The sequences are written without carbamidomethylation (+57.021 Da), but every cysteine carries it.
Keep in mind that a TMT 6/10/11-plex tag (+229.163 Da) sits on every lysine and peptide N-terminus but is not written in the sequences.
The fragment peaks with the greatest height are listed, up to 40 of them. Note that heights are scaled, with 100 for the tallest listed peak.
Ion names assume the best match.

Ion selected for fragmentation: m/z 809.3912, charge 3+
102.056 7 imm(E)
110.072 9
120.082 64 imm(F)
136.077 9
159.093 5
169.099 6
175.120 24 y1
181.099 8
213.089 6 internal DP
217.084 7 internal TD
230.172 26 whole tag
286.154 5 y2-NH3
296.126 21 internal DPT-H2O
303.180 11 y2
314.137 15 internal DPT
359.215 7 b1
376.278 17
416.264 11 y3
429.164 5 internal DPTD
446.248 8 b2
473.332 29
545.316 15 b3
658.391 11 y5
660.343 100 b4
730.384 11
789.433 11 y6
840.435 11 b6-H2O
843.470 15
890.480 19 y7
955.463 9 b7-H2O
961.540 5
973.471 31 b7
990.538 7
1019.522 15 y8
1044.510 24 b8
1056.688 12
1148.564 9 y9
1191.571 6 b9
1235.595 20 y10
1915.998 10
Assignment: ESVDPTDAFSEQ[+0.9840]TMELLQR [confident, 99%]
Monoisotopic mass: 2425.1522 Da
Backbone bonds with an ion: 15 of 18
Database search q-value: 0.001
Protein: ATP-dependent Clp protease ATP-binding subunit (clpC2, Q0K1F3)
Position in protein: 83-101
Protein's organism: Cupriavidus necator
Neutral mass: 2425.152 Da
Stretches of unproven order: P5-D7, E15-L16

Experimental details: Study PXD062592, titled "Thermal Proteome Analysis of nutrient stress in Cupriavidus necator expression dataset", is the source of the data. Sample: Cupriavidus necator H16. Sample conditions: strain: H16; material: cells. Cleaved with trypsin. Analysis was carried out on Q Exactive. Multiply charged fragments may be listed at their singly charged m/z, since the data were charge-deconvoluted.